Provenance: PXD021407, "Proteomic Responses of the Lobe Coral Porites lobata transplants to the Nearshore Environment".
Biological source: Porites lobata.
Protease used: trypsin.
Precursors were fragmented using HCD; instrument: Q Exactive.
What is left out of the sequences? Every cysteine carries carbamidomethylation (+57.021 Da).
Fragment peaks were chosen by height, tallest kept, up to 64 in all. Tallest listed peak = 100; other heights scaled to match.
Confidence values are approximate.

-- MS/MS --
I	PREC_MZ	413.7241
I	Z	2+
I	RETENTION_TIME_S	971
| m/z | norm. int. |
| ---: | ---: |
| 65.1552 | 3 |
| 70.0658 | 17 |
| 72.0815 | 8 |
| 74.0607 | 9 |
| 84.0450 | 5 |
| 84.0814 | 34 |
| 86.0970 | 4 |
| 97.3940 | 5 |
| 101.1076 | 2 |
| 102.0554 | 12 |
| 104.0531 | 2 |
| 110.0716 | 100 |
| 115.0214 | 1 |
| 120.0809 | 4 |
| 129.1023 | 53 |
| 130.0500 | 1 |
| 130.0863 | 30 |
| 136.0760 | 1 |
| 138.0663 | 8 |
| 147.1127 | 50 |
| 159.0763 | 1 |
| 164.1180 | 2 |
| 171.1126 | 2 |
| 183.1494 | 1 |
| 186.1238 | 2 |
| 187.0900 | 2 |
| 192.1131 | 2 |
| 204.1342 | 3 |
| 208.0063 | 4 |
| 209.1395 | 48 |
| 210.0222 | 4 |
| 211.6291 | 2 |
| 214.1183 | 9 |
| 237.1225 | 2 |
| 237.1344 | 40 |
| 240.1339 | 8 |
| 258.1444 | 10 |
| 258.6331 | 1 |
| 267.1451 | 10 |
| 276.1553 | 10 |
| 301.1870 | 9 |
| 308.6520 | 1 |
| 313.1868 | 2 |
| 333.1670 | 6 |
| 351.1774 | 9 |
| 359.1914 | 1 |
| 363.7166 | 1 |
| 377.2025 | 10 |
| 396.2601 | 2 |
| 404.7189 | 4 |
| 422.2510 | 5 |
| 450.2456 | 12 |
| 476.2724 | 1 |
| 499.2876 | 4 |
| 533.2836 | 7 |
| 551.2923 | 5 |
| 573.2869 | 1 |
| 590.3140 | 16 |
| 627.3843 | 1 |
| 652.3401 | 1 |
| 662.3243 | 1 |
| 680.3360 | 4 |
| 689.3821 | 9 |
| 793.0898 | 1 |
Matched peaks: 147.1127 = y1, 276.1553 = y2, 377.2025 = y3, 476.2724 = y4, 590.3140 = y5, 689.3821 = y6, 237.1344 = b2, 351.1774 = b3, 450.2456 = b4, 551.2923 = b5, 680.3360 = b6, 129.1023 = y1-H2O, 130.0863 = y1-NH3, 258.1444 = y2-H2O, 359.1914 = y3-H2O, 573.2869 = y5-NH3, 333.1670 = b3-H2O, 533.2836 = b5-H2O, 267.1451 = b5-H2O(2+), 662.3243 = b6-H2O, 209.1395 = a2, 422.2510 = a4, 652.3401 = a6, 404.7189 = p-H2O(2+), 186.1238 = internal-VN-CO, 214.1183 = internal-VN, 313.1868 = internal-VNV, 72.0815 = immonium V, 74.0607 = immonium T, 84.0450 = immonium E-H2O, 84.0814 = immonium K-NH3, 101.1076 = immonium K, 102.0554 = immonium E, 110.0716 = immonium H
Candidates:
#1 HVNVTEK	0.99
Molecular formula: C35H59N11O12 | Share of listed intensity explained: 84% | Cleavages seen: 6 of 6 | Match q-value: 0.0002 | From protein: Thypedin (PLOB_00027377, A0ABN8NT82) | Location: 291-297